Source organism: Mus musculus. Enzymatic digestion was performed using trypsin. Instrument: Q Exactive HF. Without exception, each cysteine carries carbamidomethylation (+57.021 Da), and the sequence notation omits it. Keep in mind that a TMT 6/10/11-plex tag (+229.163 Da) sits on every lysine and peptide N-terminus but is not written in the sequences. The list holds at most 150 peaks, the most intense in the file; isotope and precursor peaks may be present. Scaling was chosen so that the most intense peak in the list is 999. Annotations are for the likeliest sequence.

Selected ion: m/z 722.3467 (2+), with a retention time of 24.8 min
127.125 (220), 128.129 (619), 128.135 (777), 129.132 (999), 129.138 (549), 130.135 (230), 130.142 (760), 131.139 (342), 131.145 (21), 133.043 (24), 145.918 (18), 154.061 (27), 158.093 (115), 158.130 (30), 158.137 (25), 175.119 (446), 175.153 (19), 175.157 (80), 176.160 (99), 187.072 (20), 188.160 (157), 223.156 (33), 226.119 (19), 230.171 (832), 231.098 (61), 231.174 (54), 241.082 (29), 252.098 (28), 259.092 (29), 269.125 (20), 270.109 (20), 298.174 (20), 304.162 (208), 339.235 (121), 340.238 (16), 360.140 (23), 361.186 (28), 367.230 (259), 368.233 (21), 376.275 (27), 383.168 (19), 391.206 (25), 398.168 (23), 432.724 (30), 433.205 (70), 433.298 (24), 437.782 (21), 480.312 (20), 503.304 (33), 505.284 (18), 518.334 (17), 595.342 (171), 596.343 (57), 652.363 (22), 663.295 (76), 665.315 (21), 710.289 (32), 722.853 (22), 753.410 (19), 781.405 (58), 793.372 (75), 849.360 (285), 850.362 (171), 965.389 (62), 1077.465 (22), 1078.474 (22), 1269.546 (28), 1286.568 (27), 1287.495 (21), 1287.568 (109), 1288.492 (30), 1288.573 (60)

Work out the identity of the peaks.
175.119 (y1); 304.162 (y2); 433.205 (y3); 663.295 (y5); 849.360 (y7); 1077.465 (y9); 367.230 (b1); 480.312 (b2); 595.342 (b3); 652.363 (b4); 781.405 (b5); 391.206 (b5^2+); 158.093 (y1-NH3); 432.724 (b6-H2O^2+); 339.235 (a1); 753.410 (a5); 187.072 (internal GE); 231.098 (internal ET); 241.082 (internal EE-H2O); 259.092 (internal EE); 360.140 (internal ETE); 230.171 (cleaved tag); 127.125 (reporter); 128.129 (reporter); 128.135 (reporter); 129.132 (reporter); 129.138 (reporter); 130.135 (reporter); 130.142 (reporter); 131.139 (reporter); 131.145 (reporter); 231.174 (cleaved tag isotope); 340.238 (a1 isotope); 368.233 (b1 isotope); 596.343 (b3 isotope); 850.362 (y7 isotope); 1078.474 (y9 isotope)

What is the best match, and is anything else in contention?
HLDGETEEER
Match confidence: confident